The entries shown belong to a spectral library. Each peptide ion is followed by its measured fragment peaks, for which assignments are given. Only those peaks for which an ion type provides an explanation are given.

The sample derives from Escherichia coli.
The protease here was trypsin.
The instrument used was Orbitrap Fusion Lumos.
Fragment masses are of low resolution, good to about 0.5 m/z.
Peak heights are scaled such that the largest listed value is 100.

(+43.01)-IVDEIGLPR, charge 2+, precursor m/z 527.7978
129.1	100	a1
157.1	58	b1
175.1	17	y1
256.1	15	b2
272.2	34	y2
371.1	8	b3
385.2	13	y3
386.2	5	y3 iso1
442.2	56	y4
443.3	10	y4 iso1
500.2	9	b4
555.3	43	y5
556.3	10	y5 iso1
666.4	5	y6-H2O
684.3	34	y6
685.3	10	y6 iso1
799.4	85	y7
898.5	42	y8
899.5	20	y8 iso1
Estimated probability: 0.90